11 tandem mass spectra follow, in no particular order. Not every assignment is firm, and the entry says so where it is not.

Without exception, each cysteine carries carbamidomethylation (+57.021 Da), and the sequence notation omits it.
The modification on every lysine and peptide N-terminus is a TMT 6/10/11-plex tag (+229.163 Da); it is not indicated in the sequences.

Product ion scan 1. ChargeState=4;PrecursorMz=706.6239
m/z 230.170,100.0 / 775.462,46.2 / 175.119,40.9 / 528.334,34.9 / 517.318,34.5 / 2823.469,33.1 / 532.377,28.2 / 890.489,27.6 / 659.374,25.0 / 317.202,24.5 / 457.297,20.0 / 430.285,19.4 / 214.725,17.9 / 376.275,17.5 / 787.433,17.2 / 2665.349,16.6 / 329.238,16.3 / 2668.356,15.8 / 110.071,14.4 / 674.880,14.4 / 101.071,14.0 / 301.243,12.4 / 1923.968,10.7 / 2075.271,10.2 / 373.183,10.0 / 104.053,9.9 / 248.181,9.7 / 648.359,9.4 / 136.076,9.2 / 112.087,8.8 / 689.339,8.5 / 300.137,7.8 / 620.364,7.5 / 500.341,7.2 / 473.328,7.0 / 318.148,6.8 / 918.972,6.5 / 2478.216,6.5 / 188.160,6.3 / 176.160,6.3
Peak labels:
101.071: imm(Q)
104.053: imm(M)
112.087: imm(R-17)
175.119: y1
230.170: tag ion
301.243: a1
329.238: b1
457.297: b2
500.341: a3
528.334: b3
532.377: y2
659.374: b4
775.462: y4
787.433: b5
890.489: y5
918.972: y11^2
1923.968: y12
2478.216: y17-17
2823.469: precursor
Shortlist:
#1 VQAMQISSEKEEDDNEKR (secure, 99%)
Formula: C109[13C]12H202N29[15N]3O42S
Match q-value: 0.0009
Measured neutral mass: 2822.466 Da

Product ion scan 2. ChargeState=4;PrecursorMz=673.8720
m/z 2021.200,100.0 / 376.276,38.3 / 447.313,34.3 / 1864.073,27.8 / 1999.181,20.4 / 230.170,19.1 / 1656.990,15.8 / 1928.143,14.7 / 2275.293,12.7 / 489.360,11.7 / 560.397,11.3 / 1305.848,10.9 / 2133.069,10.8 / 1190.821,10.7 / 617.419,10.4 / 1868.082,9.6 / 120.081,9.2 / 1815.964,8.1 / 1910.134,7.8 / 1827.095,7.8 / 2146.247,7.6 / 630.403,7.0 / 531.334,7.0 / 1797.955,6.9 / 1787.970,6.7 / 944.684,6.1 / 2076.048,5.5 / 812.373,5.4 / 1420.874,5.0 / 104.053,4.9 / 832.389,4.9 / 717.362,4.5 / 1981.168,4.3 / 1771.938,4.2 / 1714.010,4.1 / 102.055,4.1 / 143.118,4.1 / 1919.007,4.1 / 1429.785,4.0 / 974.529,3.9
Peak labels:
102.055: imm(E)
104.053: imm(M)
230.170: tag ion
376.276: y1
447.313: y2
531.334: b3
560.397: y3
617.419: y4
630.403: b4
974.529: b7
1429.785: b11
1787.970: a15
1797.955: b15-18
1815.964: b15
2076.048: b17
2133.069: b18
Shortlist:
#1 SITVTQDEGIRPSTTMEGLAK (probable, 90%)
Formula: C109[13C]8H200N28[15N]2O39S
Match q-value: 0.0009
Measured neutral mass: 2691.459 Da

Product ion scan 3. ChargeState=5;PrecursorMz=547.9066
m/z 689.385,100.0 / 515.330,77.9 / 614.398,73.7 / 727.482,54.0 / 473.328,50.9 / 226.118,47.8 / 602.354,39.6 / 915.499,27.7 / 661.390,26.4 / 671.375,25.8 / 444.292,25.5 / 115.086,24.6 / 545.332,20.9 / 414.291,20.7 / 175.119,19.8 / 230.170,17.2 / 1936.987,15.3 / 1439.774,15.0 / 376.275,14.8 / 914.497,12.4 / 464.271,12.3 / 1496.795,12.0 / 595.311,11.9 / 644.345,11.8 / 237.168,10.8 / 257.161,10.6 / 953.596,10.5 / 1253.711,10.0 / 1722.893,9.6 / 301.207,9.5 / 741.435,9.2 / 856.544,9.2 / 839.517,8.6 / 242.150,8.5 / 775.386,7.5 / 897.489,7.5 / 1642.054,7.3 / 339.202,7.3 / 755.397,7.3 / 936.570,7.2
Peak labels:
230.170: tag ion
237.168: y2^2
376.275: y1
464.271: b2
473.328: y2
595.311: b3
1253.711: b7
1439.774: b9
1496.795: b10
1722.893: b12
1936.987: b14
Shortlist:
#1 FSMPGFKGEGPEVDVNLPK (secure, 99%)
Formula: C117[13C]12H202N25[15N]3O34S
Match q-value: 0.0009
Measured neutral mass: 2734.497 Da

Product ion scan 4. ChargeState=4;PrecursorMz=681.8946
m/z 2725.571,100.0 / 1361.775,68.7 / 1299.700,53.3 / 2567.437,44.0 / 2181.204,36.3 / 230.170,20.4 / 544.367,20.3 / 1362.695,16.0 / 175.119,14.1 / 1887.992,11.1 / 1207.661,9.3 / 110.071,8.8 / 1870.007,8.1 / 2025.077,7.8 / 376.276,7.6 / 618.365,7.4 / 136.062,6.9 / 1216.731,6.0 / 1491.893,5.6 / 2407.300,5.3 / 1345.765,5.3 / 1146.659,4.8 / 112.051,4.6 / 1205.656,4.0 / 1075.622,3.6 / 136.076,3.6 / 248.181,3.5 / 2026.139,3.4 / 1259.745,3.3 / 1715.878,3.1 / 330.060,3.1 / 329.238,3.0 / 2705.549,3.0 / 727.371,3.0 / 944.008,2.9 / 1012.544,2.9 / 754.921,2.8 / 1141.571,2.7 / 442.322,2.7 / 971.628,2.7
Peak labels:
136.076: imm(Y)
230.170: tag ion
376.276: y1
544.367: y3
754.921: y9^2
1216.731: b7
1345.765: y8
1361.775: b8-18
2181.204: b13
Shortlist:
#1 SQVLSKDYKAEEDPAK (probable, 90%)
Formula: C110[13C]16H206N24[15N]4O37
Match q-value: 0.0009
Measured neutral mass: 2723.549 Da

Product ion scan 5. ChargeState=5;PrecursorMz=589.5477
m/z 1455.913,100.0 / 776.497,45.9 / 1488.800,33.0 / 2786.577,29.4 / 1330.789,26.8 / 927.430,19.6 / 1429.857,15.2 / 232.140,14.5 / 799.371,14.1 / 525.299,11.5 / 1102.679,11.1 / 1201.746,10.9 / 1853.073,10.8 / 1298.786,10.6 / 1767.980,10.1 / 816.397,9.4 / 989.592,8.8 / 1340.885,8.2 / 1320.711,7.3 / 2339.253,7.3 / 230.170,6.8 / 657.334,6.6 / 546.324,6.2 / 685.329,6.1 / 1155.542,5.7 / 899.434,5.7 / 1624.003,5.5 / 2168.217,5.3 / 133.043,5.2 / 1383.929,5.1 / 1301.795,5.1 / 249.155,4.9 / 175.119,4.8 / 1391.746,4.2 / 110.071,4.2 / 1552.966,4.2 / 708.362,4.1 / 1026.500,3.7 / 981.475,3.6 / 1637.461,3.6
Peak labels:
175.119: y1
230.170: tag ion
546.324: y7^2
776.497: y4
1320.711: y9
1340.885: b6
1391.746: y10
1455.913: b7
1488.800: y11
1552.966: b8
1624.003: b9
1853.073: b11
2168.217: b14
Shortlist:
#1 GKKPIEDPANDTVDFPKR (probable, 90%)
Formula: C121[13C]16H223N29[15N]4O37
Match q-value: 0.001
Measured neutral mass: 2942.702 Da

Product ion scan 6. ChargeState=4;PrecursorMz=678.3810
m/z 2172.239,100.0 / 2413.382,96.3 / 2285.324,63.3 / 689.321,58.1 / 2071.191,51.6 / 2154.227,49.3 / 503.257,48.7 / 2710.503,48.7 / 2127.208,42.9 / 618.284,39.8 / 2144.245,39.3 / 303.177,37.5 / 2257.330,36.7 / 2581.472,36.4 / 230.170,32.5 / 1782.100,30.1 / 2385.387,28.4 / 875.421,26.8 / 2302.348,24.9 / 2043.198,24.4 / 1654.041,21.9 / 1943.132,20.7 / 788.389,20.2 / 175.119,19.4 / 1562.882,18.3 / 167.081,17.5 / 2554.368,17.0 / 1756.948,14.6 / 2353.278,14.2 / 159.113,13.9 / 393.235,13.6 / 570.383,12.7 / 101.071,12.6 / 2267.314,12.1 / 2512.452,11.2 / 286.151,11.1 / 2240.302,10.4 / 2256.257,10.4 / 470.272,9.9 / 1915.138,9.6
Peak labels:
101.071: imm(Q)
175.119: y1
230.170: tag ion
2127.208: y14
2256.257: y15
2353.278: y16
2710.503: precursor
Shortlist:
#1 QPEPTKFDYLKEEVGSR (probable, 90%)
Formula: C114[13C]12H199N26[15N]3O36
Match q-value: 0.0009
Measured neutral mass: 2709.495 Da

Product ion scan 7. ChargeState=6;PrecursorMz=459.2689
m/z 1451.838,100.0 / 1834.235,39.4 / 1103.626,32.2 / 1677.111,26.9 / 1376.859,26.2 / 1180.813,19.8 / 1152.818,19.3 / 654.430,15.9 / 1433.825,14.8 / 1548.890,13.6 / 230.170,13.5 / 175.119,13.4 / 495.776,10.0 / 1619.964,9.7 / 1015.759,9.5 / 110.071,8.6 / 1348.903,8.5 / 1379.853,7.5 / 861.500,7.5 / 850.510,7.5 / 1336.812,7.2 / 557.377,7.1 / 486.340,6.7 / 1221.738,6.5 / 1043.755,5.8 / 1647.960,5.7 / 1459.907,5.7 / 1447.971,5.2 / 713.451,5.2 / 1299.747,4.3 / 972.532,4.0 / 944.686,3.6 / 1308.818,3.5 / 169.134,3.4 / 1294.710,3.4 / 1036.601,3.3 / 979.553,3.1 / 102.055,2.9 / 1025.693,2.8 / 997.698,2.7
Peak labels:
102.055: imm(E)
110.071: imm(H)
175.119: y1
230.170: tag ion
495.776: y6^2
713.451: b4
850.510: b5
861.500: y5
972.532: y6-18
979.553: b6
1103.626: y7
1299.747: y9
1308.818: a7
1336.812: b7
1433.825: b8-18
1451.838: b8
1548.890: b9
1619.964: a10
1647.960: b10
Shortlist:
#1 EVVRHEKDPVLEKEAER (secure, 99%)
Formula: C112[13C]12H207N30[15N]3O36
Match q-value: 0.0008
Measured neutral mass: 2749.570 Da

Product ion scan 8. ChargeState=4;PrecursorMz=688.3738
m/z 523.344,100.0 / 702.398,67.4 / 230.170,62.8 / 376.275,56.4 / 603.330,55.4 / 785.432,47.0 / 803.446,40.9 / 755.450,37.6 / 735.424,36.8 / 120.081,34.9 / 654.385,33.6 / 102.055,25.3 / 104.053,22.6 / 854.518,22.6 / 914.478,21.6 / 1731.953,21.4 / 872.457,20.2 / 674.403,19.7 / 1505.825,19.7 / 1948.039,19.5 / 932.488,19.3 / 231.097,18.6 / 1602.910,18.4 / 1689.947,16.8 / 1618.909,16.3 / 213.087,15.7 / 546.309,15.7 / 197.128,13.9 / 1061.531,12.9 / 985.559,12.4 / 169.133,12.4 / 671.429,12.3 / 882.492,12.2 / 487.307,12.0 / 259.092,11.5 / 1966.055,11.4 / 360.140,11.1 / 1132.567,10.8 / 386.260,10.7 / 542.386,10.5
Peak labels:
102.055: imm(E)
104.053: imm(M)
120.081: imm(F)
213.087: internal-TE-18
230.170: tag ion
231.097: internal-TE
259.092: internal-EE
360.140: internal-TEE
376.275: y1
487.307: internal-KE
523.344: y2
542.386: internal-ALK
546.309: b3
603.330: b4
654.385: y3
671.429: internal-EALK
674.403: a5
702.398: b5
785.432: y4
803.446: b6
872.457: y5
914.478: b7-18
932.488: b7
1061.531: b8
1132.567: b9
1505.825: y8
1602.910: b11
1618.909: y9
1689.947: y10
1731.953: b12
1948.039: y12
1966.055: b14
Shortlist:
#1 NTTGVTEEALKEFSMMFK (secure, 99%)
Formula: C114[13C]12H203N24[15N]3O36S2
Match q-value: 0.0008
Measured neutral mass: 2749.466 Da

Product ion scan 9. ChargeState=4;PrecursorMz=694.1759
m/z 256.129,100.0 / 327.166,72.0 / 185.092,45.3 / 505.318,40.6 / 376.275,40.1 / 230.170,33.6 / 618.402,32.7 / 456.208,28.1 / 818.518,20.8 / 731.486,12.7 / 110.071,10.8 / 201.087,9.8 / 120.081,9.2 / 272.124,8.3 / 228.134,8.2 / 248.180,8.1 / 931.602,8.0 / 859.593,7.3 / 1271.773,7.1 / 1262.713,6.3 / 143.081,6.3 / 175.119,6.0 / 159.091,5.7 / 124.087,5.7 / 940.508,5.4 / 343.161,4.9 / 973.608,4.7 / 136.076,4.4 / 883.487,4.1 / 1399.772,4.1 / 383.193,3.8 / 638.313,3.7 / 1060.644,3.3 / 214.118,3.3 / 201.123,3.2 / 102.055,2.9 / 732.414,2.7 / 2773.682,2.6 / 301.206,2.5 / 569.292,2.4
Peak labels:
102.055: imm(E)
175.119: y1
230.170: tag ion
301.206: b1
859.593: y5
2773.682: precursor
Shortlist:
#1 AIMVKGVDEATIIDILTKR (uncertain, 60%)
Measured neutral mass: 2772.674 Da

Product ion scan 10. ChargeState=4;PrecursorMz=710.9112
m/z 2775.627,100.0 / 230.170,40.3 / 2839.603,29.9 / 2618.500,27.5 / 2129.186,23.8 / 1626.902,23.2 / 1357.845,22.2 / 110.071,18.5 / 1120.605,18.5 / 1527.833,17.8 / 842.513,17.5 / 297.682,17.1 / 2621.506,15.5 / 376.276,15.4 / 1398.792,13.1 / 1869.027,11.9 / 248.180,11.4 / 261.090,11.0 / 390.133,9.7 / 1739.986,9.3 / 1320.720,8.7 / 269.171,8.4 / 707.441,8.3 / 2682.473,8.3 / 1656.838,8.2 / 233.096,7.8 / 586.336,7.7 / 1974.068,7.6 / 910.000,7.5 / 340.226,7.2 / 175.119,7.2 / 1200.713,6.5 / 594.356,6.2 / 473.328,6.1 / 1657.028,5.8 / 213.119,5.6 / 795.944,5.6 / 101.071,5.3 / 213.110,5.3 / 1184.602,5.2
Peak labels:
230.170: tag ion
376.276: y1
842.513: b4-64
1120.605: b6-64
1184.602: b6
1320.720: b8-64
1357.845: y8
1657.028: y11
Shortlist:
#1 M(ox)KGDYDVTVPKVEGEIK (uncertain, 60%)
Measured neutral mass: 2839.616 Da

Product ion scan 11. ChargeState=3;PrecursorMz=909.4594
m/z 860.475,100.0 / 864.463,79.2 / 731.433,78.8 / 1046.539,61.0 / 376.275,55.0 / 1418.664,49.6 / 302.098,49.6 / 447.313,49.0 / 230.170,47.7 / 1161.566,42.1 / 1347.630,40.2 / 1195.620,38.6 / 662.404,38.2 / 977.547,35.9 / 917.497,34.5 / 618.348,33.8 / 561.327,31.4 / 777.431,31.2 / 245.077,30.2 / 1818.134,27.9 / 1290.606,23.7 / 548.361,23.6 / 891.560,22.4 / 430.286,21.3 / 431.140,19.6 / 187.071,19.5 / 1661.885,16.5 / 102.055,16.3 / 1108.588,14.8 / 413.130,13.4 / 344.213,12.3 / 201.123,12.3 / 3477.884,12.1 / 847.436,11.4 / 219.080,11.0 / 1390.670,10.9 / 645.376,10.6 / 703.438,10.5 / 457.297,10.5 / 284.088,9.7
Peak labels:
102.055: imm(E)
187.071: internal-EG
201.123: internal-IS
219.080: internal-SM
230.170: tag ion
245.077: internal-ED
284.088: internal-GED-18
302.098: internal-GED
376.275: y1
430.286: b2
431.140: internal-EGED
447.313: y2
548.361: y3
561.327: b3
618.348: b4
645.376: y4-17
662.404: y4
703.438: a5
731.433: b5
777.431: y5
847.436: y6-17
860.475: b6
864.463: y6
917.497: b7
977.547: y7
1046.539: b8
1108.588: y8
1161.566: b9
1195.620: y9
1290.606: b10
1347.630: b11
1390.670: a12
1418.664: b12
Shortlist:
#1 SIMGLEGEDEGAISMLSDNTAK (secure, 99%)
Formula: C108[13C]8H194N26[15N]2O42S2
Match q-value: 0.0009
Measured neutral mass: 2725.356 Da

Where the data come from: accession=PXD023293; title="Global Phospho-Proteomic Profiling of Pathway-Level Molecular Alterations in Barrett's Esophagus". The sample was taken from Homo sapiens. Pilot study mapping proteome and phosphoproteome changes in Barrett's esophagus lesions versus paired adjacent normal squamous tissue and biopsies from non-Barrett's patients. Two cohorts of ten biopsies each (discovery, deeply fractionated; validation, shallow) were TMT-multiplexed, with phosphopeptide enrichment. Enzyme used for proteolysis: trypsin. The instrument in this experiment was Q Exactive HF-X. Processing: isotope clusters collapsed and converted to charge 1; other peaks left as measured.